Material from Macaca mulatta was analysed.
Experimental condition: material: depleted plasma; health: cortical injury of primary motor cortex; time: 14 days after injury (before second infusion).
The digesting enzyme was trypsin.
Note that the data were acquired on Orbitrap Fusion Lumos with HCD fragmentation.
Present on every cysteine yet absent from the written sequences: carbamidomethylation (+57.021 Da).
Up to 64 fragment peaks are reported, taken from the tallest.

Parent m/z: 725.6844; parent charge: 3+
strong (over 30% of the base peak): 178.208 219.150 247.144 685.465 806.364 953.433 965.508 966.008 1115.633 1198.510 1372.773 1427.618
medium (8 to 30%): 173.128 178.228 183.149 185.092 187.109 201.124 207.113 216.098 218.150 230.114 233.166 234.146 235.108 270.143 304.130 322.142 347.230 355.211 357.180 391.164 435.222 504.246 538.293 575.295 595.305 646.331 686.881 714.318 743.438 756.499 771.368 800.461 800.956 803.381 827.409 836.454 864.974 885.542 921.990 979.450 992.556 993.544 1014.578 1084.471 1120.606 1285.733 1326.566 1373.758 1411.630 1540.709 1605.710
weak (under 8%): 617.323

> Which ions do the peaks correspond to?
y2 +AK (218.150) | y3 +H (355.211) | y5 +GY (575.295) | y6 +A (646.331) | y7 +C (806.364) | y8 +F (953.433) | y9 +M (1084.471) | y10 +N (1198.510) | y11 +Q (1326.566) | y12 +T (1427.618) | y12 2+ (714.318) | y13 +I (1540.709) | y14 2+ +I (827.409) | b2 +LS (201.124) | b17 2+ (979.450) | b3-H2O (270.143) | b4-H2O (357.180) | b5-H2O (504.246) | b6-H2O (617.323) | a2 (173.128) | int SSF-H2O (304.130) | int SSF (322.142) | int SSFI (435.222)

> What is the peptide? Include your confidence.
LSSSFIITQNMFCAGYHAK
Certainty: 0.99
Likely co-fragmented peptide: VFSNGADLSGITEEAPLKLSK (3+, m/z 726.05): y2 (234.146) | b2 (247.144) | y3 (347.230) | y6 (685.465) | y7 (756.499) | y8 (885.542) | y9 (1014.578) | y10 (1115.633) | y12 (1285.733) | y13 (1372.773)